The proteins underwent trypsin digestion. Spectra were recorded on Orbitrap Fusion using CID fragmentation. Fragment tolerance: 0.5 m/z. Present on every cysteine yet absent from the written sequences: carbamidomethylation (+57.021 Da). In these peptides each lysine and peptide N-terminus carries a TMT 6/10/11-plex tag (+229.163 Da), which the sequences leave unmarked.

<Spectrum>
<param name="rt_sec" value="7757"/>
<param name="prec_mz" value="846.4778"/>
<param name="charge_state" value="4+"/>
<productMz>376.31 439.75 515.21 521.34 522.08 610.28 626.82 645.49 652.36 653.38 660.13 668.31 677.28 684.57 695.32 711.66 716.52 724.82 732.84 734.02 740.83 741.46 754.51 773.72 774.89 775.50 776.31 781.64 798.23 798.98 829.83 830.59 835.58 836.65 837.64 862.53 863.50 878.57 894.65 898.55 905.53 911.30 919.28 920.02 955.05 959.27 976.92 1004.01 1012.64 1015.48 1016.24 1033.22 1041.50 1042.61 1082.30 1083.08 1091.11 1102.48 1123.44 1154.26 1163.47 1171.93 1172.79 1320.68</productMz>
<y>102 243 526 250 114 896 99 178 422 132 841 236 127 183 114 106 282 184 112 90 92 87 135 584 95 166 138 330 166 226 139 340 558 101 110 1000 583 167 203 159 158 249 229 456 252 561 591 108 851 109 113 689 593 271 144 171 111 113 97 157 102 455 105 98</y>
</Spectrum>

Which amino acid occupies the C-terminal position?
Lysine, symbol K.

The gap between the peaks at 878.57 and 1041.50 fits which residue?
Gap: 162.93 | Match: tyrosine (Y) | Residue mass: 163.06

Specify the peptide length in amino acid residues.
23 amino acid residues.

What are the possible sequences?
* GIHDPEYPNTLEELNIVKPEFIK (0.99)

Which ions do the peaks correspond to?
862.53	y5
660.13	y7²⁺
1033.22	b16²⁺ or y22³⁺
1041.50	b7
976.92	b15²⁺
773.72	y9²⁺
863.50	y5 isotope
959.27	y12²⁺
1171.93	y16²⁺
652.36	b4
781.64	y16³⁺
716.52	y8²⁺
1042.61	b7 isotope
521.34	b7²⁺
439.75	b6²⁺
894.65	y11²⁺
878.57	b6
653.38	b4 isotope
1015.48	y13²⁺
376.31	y1
626.82	b9²⁺
1123.44	y15²⁺